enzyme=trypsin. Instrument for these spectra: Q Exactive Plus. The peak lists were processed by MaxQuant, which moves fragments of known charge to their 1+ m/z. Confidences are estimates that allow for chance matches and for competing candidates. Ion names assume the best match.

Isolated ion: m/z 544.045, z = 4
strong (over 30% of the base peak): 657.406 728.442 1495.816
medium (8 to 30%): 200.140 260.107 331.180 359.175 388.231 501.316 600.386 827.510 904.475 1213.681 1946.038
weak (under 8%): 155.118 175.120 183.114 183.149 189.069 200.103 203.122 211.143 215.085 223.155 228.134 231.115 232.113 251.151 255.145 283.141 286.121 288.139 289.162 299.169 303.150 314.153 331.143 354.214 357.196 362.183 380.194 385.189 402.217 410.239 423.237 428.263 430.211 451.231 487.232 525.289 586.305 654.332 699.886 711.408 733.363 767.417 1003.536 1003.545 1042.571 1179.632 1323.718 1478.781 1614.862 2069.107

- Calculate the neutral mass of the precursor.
  2172.151 Da [(m/z − 1.00728) × 4].

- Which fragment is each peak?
  175.120 y1; 200.140 a2; 228.134 b2; 283.141 internal-PGQ; 299.169 b3; 362.183 internal-ELH-H2O; 380.194 internal-ELH; 388.231 y4; 451.231 internal-AELH; 525.289 y5; 654.332 y6; 699.886 y13++; 767.417 y7; 904.475 y8; 1003.545 y9; 1213.681 y11; 1323.718 y12-H2O; 1478.781 y14-NH3; 1495.816 y14; 1614.862 y15-H2O; 1946.038 y18

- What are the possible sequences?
  NLAELHPGQPIVHLEHGVGR
Match confidence: 99%

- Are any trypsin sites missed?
  No.

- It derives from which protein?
  Transcription-repair-coupling factor (mfd, A0A7H8UIK5), residues 473 to 492; the same sequence is also encoded elsewhere (other genes: 1).

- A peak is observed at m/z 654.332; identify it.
  Identity of m/z 654.332: y6 - the last 6 residues (EHGVGR), charge 1+.